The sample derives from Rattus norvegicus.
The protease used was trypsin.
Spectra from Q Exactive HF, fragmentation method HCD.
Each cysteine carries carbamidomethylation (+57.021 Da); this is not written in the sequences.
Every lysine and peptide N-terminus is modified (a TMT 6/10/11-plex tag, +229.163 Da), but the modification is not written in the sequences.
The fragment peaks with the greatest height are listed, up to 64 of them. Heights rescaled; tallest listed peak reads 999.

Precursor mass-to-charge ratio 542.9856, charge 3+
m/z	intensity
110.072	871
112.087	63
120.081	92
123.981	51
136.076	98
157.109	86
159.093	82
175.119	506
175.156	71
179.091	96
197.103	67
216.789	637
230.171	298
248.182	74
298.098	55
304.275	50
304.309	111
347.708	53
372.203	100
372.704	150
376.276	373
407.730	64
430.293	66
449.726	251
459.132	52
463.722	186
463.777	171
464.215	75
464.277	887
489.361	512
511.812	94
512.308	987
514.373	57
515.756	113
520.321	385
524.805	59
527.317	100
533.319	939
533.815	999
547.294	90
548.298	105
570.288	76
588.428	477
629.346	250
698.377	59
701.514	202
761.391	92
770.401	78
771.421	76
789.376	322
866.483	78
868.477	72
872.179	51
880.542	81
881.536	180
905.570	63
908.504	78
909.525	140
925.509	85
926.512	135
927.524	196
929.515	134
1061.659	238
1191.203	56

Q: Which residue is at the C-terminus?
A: K, that is, lysine.

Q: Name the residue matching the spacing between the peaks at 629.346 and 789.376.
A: The gap is 160.030, which matches cysteine (C) with carbamidomethylation, residue mass 160.031.

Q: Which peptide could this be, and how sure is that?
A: VQGDCHLVLK [0.99]

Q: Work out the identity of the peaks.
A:
- 110.072: immonium H
- 230.171: tag ion
- 376.276: y1
- 463.722: b6++
- 489.361: y2
- 588.428: y3
- 629.346: b4
- 701.514: y4
- 789.376: b5

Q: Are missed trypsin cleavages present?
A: No missed sites.

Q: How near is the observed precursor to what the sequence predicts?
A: Using the theoretical m/z of 542.9849, one obtains an error of +1.3 ppm.

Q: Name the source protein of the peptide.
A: BAI1-associated protein 3 (Baiap3, A0ABK0LCH6), residues 339 to 348.

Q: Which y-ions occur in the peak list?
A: y1, y2, y3 and y4.